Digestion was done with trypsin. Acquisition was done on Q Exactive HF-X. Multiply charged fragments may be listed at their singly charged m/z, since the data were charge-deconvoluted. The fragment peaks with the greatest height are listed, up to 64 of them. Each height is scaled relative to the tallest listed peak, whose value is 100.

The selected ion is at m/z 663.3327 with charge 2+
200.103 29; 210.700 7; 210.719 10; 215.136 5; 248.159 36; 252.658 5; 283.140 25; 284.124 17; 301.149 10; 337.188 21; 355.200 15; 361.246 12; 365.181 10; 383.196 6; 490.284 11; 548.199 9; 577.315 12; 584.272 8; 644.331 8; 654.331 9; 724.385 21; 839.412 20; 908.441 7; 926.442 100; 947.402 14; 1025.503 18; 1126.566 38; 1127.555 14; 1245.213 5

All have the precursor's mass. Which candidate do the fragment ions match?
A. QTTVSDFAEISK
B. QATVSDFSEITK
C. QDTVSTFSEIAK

B, peptide QATVSDFSEITK. Count the b and y ions that match: 0 for A, 11 for B and 0 for C.

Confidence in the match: 0.99
Annotated peaks:
200.10 b2
215.14 int(IT)
248.16 y2
283.14 b3-H2O
284.12 b3-NH3
301.15 b3
361.25 y3
383.20 b4-NH3
490.28 y4
577.32 y5
584.27 b6-H2O
654.33 precursor-H2O++
724.39 y6
839.41 y7
908.44 y8-H2O
926.44 y8
947.40 b9-H2O
1025.50 y9
1126.57 y10